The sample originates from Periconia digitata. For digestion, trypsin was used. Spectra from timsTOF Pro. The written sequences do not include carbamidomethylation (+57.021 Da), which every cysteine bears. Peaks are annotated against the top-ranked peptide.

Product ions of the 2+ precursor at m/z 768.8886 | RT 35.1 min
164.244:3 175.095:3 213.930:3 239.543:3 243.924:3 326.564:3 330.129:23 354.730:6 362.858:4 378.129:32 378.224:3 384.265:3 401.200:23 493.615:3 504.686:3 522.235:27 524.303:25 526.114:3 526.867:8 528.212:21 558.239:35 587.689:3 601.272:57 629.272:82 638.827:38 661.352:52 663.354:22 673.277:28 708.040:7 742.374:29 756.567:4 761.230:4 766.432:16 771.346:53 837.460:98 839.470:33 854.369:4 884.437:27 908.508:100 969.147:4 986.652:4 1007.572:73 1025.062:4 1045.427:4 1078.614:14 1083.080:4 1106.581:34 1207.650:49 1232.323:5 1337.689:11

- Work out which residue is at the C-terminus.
  Lysine, symbol K.

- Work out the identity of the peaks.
  524.303: y_4, 766.432: y_6 +IE, 837.460: y_7 +A, 908.508: y_8 +A, 1007.572: y_9 +V, 1078.614: y_10 +A, 1207.650: y_11 +E, 330.129: b_3 +AEE, 629.272: b_6 +EAV, 771.346: b_8 +AA, 884.437: b_9 +I

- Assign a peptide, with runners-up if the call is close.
  AEEEAVAAIEYLTK (very high)

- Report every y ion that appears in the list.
  y4, y6, y7, y8, y9, y10 and y11.

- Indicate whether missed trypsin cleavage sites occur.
  The peptide contains none.

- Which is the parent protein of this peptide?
  Dihydrolipoyl dehydrogenase (PDIGIT_LOCUS8031, A0A9W4XRK9), residues 368 to 381.

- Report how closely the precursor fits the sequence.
  The theoretical m/z is 768.8932, which gives an error of -6.0 ppm.